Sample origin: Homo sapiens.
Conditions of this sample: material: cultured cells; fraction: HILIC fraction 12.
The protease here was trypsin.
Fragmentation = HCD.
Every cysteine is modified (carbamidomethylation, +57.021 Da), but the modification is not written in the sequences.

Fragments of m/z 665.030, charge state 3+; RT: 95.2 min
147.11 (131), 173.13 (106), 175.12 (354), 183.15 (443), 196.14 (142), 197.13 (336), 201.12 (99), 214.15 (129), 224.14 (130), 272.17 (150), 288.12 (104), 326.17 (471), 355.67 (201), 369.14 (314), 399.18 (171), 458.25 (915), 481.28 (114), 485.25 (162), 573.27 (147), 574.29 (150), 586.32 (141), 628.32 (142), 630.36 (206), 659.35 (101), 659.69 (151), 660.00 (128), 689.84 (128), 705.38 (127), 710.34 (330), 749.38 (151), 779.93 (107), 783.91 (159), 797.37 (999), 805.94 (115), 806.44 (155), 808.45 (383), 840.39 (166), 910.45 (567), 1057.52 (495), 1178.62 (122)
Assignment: QLKQPIDIFLSHDWPR (0.90)
Mods: none; Elemental formula: C93H141N25O24; Calculated monoisotopic mass: 1992.0581 Da; From protein: Lariat debranching enzyme (DBR1, Q9UK59); Taxon: Homo sapiens; Stretches of unproven order: Q1-I8
Marked peaks:
- 173.13: int LS-CO
- 175.12: y1
- 201.12: int LS
- 214.15: a2
- 224.14: b2-H2O
- 272.17: y2
- 326.17: int PID
- 355.67: y5++
- 399.18: y6++
- 458.25: y3
- 481.28: b4-NH3
- 485.25: int FLSH
- 573.27: y4
- 586.32: int PIDIF
- 659.35: prec-NH3+++
- 659.69: prec-NH3+++ M+1
- 710.34: y5
- 797.37: y6
- 806.44: b7-NH3
- 910.45: y7
- 1057.52: y8